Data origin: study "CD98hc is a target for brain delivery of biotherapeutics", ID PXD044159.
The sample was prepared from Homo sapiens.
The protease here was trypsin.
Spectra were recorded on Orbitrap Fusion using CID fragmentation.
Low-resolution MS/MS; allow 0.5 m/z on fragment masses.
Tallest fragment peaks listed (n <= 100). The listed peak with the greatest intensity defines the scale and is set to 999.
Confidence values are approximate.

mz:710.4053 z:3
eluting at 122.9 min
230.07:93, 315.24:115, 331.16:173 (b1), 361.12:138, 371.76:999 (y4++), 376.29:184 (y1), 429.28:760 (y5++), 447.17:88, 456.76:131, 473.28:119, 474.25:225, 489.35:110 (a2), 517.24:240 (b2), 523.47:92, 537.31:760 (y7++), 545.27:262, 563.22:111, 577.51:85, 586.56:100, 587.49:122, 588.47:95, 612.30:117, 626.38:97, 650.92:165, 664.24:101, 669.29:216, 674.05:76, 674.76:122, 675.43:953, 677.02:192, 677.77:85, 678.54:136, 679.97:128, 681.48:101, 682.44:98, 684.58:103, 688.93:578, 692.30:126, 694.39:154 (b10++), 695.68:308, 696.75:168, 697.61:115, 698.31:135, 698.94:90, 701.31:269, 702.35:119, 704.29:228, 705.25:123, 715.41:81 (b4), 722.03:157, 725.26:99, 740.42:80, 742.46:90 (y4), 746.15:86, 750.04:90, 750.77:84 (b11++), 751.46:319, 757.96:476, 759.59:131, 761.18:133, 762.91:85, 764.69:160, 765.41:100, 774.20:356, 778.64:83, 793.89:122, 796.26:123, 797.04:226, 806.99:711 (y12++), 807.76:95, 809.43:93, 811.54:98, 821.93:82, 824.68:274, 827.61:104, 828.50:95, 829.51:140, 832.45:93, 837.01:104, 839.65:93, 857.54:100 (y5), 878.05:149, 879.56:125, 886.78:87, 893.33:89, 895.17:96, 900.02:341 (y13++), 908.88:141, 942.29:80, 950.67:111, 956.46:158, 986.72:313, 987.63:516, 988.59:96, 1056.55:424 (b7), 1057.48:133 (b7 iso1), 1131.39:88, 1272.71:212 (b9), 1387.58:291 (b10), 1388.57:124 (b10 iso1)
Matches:
1) [+229.1629]-TWPTIIDTDDLPRK[+229.1629]: secure, 99%
Formula: C91[13C]8H159N21[15N]2O28 | Calculated monoisotopic mass: 2128.1934 Da | Precursor error: +0.3 ppm | Explained intensity: 32% | Backbone bonds with an ion: 8 of 13 | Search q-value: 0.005 | From protein: Disco-interacting protein 2 homolog B (DIP2B, Q9P265) | Species: Homo sapiens | Order not shown by the fragments: P3-T4, I5-D7, T8-D9, P12-R13